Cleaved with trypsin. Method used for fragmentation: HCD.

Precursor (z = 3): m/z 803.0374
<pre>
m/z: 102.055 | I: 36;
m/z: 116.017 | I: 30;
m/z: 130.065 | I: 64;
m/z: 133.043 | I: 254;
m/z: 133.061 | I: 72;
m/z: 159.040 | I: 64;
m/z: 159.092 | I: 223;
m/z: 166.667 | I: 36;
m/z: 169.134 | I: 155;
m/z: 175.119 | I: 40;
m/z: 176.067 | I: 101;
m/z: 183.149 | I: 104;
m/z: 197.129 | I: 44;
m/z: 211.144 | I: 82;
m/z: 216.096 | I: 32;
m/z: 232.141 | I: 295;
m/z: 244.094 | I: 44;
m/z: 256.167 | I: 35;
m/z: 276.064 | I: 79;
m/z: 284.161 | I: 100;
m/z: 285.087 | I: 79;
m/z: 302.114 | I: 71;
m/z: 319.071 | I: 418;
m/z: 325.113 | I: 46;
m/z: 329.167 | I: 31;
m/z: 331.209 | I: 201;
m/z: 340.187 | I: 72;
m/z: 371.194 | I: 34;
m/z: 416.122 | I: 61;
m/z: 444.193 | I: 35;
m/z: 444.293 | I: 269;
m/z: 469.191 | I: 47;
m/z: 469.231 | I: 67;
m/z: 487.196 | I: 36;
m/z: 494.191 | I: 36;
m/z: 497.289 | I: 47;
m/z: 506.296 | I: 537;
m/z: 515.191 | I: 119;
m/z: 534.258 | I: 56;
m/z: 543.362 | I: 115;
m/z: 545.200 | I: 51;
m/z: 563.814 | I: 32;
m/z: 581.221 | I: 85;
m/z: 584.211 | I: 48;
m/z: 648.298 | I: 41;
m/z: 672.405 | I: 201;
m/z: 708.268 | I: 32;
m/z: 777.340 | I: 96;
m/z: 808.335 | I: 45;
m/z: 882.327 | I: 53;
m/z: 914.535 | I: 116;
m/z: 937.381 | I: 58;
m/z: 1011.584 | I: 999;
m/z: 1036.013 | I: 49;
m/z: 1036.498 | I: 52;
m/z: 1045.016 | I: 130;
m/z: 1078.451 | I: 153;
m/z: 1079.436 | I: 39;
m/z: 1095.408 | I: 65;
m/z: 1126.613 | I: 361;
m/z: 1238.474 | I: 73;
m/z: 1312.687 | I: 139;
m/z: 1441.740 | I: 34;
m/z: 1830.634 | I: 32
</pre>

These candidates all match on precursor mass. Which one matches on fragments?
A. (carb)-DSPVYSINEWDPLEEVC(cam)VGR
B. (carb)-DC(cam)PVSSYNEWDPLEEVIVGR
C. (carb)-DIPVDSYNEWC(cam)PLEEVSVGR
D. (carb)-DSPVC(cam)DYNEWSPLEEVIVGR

B, i.e. (carb)-DC(cam)PVSSYNEWDPLEEVIVGR.

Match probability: 99%
Peak assignments:
102.055  imm E
133.043  imm C(cam)
159.040  b1
159.092  imm W
169.134  int PV-CO
175.119  y1
183.149  int PL-CO
197.129  int PV
211.144  int PL
216.096  int NE-CO
232.141  y2
244.094  int NE
284.161  int PVS
302.114  int WD
319.071  b2
331.209  y3
340.187  int PLE
371.194  int PVSS
416.122  b3
444.193  int C(cam)PVS
444.293  y4
469.231  int PLEE
487.196  a4
494.191  int SYNE
497.289  y9-H2O++
506.296  y9++
515.191  b4
534.258  int PVSSY
543.362  y5
545.200  int NEWD
563.814  y10++
584.211  b5-H2O
648.298  int PVSSYN
672.405  y6
914.535  y8
1011.584  y9
1036.013  y18-H2O++
1036.498  y18-NH3++
1045.016  y18++
1095.408  b9
1126.613  y10
1312.687  y11
1441.740  y12